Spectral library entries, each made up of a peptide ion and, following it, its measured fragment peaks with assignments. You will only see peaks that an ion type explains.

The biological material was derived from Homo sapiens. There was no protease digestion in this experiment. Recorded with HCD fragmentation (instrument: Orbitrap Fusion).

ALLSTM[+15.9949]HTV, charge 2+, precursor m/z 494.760
> 86.096 | 100 L/I immonium
> 110.071 | 22 H immonium
> 118.086 | 4 y1+
> 157.134 | 78 a2+
> 185.128 | 57 b2+
> 201.123 | 6 y2-H2O+
> 219.134 | 3 y2+
> 221.103 | 5 int(HT-H2O)
> 239.114 | 7 int(HT)
> 285.102 | 5 int(M[+15.9949]H)
> 298.213 | 13 b3+
> 338.182 | 13 y3-H2O+
> 356.193 | 13 y3+
> 385.244 | 3 b4+
> 386.149 | 3 int(TM[+15.9949]H)
> 393.694 | 3 y7-H2O++
> 402.700 | 27 y7++
> 459.240 | 3 y8++
> 473.181 | 3 int(STM[+15.9949]H)
> 485.755 | 12 prec-H2O++
> 503.228 | 6 y4+
> 586.266 | 6 y5-H2O+
> 604.276 | 13 y5+
> 627.309 | 8 y6-CH4SO+
> 673.297 | 8 y6-H2O+
> 691.307 | 57 y6+
> 740.393 | 10 y7-CH4SO+
> 786.380 | 7 y7-H2O+
> 804.391 | 55 y7+
Certainty: 99%

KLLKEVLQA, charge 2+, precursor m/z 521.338
> 84.044 | 22 E-H2O immonium
> 84.081 | 100 K-NH3 immonium
> 86.096 | 75 L/I immonium
> 90.055 | 5 y1+
> 101.071 | 18 Q immonium
> 101.107 | 5 a1+
> 200.103 | 24 y2-H2O+
> 201.087 | 22 y2-NH3+
> 218.114 | 11 y2+
> 225.160 | 5 b2-NH3+
> 242.187 | 10 b2+
> 314.172 | 7 y3-NH3+
> 353.219 | 6 int(LKE-H2O)
> 355.271 | 11 b3+
> 371.229 | 6 int(LKE)
> 470.299 | 7 int(LKEV)
> 476.814 | 13 b8++
> 484.314 | 6 int(LLKE)
> 512.826 | 23 prec-NH3++
> 594.399 | 7 b5-H2O+
> 711.477 | 10 b6+
> 800.487 | 12 y7+
> 824.560 | 22 b7+
> 913.573 | 12 y8+
Certainty: 99%